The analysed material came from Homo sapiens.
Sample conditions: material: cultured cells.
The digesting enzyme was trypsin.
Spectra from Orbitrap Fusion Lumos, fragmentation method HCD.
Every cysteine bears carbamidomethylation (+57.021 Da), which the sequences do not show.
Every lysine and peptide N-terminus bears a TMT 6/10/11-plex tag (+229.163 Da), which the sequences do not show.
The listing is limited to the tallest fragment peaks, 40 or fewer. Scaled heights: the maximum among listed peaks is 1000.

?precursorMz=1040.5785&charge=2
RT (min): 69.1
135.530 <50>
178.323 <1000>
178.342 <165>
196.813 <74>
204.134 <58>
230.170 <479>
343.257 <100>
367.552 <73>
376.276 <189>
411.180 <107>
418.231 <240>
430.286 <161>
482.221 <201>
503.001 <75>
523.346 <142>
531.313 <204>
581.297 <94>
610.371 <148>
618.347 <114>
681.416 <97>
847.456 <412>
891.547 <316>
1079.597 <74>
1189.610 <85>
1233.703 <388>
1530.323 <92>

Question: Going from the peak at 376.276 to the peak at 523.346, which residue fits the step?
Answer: The interval measures 147.070 and matches phenylalanine (F), residue mass 147.068.

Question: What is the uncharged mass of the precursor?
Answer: 2079.142 Da, i.e. (m/z − 1.00728) × 2.

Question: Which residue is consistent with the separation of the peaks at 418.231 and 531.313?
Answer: The interval measures 113.082 and matches leucine or isoleucine (L/I), residue mass 113.084.

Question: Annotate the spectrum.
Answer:
y1: 376.276
y2: 523.346
y3: 610.371
y4: 681.416
y6: 891.547
y10: 1233.703
b2: 418.231
b3: 531.313
b4: 618.347
b6: 847.456
b10: 1189.610
whole tag: 230.170

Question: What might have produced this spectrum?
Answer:
1. GMISTQPGSTPLASFK, probability 99%

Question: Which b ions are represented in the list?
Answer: b2, b3, b4, b6 and b10.

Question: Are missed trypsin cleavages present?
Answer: Zero missed sites.

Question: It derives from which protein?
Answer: BTB/POZ domain-containing protein KCTD3 (KCTD3, Q9Y597), residues 454 to 469 (not unique: other genes encoding it, 1).

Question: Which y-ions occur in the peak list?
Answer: y1, y2, y3, y4, y6 and y10.